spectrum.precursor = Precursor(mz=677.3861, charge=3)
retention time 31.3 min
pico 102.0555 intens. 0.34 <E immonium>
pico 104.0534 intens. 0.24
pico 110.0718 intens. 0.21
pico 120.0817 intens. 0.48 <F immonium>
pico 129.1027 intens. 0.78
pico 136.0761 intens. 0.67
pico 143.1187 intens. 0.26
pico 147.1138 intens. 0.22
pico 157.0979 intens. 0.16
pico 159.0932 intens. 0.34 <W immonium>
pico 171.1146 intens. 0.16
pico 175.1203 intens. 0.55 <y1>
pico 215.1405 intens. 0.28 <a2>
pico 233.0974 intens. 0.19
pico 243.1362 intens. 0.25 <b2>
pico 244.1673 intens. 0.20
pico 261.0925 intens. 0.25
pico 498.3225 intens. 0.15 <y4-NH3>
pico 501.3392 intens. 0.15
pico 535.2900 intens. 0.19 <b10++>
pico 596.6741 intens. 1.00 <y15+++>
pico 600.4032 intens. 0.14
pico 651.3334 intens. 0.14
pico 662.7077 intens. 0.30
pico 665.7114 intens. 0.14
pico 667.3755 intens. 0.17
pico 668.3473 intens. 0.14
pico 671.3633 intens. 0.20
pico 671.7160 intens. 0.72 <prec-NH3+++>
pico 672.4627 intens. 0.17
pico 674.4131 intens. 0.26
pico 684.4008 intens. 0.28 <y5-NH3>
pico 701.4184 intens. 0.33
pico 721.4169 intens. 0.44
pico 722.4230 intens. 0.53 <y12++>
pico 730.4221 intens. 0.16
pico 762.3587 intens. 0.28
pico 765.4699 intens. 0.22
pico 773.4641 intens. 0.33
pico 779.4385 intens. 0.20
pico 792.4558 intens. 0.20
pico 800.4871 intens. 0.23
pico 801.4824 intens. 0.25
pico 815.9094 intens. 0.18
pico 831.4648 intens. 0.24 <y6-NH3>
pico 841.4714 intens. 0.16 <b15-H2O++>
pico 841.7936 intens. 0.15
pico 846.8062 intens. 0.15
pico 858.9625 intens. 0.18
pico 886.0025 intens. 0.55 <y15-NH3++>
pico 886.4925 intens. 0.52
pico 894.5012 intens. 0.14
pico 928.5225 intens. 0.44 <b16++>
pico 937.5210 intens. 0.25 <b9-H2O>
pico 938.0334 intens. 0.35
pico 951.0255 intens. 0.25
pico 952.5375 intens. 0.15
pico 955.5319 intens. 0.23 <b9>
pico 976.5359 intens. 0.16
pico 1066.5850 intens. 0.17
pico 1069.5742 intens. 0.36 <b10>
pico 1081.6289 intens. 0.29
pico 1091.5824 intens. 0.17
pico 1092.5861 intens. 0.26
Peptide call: LESTRPTAVNLFWALRR, highly likely, 90%
Molecular formula: C92H148N28O24
Calculated monoisotopic mass: 2029.1221 Da
Matched intensity: 40%
Protein: Methylthioribose-1-phosphate isomerase (mtnA, A0A8S0X6P2)
Location: 82-98
Taxon: Acididesulfobacillus acetoxydans
Order not shown by the fragments: L1-E2, S3-R5, P6-V9, L11-R16

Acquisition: The sample material stems from Acididesulfobacillus acetoxydans. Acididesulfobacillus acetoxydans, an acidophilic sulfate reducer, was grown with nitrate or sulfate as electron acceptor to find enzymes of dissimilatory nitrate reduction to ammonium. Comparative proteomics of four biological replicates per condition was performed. Sample conditions: strain: DSM 29876; material: cells; medium: anoxic basal medium with glycerol and yeast extract; time: mid-exponential phase; treatment: sulfate as electron acceptor (20 mM sulfate). The protein sample was treated with trypsin for digestion. Measured on Orbitrap Exploris 480 (HCD).